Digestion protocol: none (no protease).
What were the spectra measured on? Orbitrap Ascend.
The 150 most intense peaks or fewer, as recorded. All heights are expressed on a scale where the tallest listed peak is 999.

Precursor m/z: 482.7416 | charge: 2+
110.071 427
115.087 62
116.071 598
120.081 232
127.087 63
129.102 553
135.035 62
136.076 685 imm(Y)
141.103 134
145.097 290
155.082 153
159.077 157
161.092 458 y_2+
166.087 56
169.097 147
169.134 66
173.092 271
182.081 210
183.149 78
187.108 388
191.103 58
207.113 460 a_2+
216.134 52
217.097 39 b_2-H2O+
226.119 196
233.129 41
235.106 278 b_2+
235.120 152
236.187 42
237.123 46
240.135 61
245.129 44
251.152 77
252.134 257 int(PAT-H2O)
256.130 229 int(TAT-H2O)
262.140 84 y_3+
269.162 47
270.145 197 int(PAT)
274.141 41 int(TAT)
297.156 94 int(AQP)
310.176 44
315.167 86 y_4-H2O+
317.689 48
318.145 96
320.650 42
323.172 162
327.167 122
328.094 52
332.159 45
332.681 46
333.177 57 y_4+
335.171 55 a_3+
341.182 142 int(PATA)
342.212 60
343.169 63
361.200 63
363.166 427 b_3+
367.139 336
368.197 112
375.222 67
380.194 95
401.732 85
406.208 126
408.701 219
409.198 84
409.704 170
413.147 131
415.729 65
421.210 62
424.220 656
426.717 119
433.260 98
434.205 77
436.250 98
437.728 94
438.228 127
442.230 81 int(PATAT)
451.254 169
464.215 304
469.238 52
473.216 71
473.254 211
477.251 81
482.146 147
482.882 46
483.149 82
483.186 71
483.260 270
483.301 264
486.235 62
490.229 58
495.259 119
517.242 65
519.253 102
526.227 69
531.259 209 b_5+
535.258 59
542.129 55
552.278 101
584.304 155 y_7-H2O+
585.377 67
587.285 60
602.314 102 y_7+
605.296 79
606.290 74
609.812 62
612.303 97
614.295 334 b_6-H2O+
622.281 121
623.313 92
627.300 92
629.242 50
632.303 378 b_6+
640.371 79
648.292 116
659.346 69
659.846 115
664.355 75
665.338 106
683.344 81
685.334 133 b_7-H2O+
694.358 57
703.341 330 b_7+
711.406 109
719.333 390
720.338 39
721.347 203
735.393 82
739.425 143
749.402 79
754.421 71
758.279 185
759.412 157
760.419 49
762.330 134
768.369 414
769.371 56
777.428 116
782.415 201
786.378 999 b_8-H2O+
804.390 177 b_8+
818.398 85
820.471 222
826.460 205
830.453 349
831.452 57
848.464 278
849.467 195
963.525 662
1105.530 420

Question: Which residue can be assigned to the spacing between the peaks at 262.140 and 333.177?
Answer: The residue mass of alanine (A) is 71.037, which matches the gap of 71.037.

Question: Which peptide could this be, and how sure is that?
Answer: YAQPATATAA [0.99]

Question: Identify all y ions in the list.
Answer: y2, y3, y4 and y7.

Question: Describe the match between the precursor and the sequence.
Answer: Compared with the calculated m/z (482.7404), the error amounts to +2.6 ppm.